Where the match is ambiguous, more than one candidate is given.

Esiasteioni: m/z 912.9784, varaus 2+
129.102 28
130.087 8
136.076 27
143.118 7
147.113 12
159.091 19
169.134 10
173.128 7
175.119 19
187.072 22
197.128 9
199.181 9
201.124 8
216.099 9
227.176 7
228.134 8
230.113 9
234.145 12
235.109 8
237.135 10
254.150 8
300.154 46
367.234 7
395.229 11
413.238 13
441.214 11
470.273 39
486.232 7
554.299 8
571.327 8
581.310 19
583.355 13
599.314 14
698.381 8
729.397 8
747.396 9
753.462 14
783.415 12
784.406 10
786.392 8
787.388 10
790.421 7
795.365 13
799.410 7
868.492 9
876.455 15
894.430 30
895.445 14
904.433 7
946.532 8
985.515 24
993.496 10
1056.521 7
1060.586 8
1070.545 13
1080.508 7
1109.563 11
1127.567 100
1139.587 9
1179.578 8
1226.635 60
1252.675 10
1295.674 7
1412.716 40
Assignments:
147.11: y1
234.15: y2
470.27: y4
583.36: y5
753.46: y7
868.49: y8
1070.55: y10
1127.57: y11
1226.64: y12
1412.72: y13
187.07: b2
300.15: b3
413.24: b4
599.31: b5
698.38: b6
129.10: y1-H2O
130.09: y1-NH3
1109.56: y11-H2O
395.23: b4-H2O
581.31: b5-H2O
199.18: internal LL-CO
227.18: internal LL
237.14: internal HV
159.09: immonium W
Top hit: EGLLWVGSDDGLIHVSK
Posterior probability: 99%
Modifications: none; Molecular formula: C82H129N21O26; Theoretical neutral mass: 1823.9418 Da; Precursor mass error: +0.3 ppm; Explained intensity: 56%; Bonds covered: 12 of 16; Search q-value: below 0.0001; Neutral mass: 1823.942 Da

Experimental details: The sample comes from Maribacter sp. MAR_2009_72. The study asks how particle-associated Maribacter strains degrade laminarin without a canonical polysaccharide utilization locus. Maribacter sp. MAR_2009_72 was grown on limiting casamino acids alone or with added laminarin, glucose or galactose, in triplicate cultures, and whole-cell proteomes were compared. Recorded for this sample: strain: MAR_2009_72 (DSM 29384); material: cells; medium: HaHa_100V with 0.3 g/L casamino acids; treatment: galactose; dose: 2 g/L; time: harvest at OD600 0.25. The peptides come from proteins digested with trypsin. These are HCD spectra acquired on Q Exactive HF.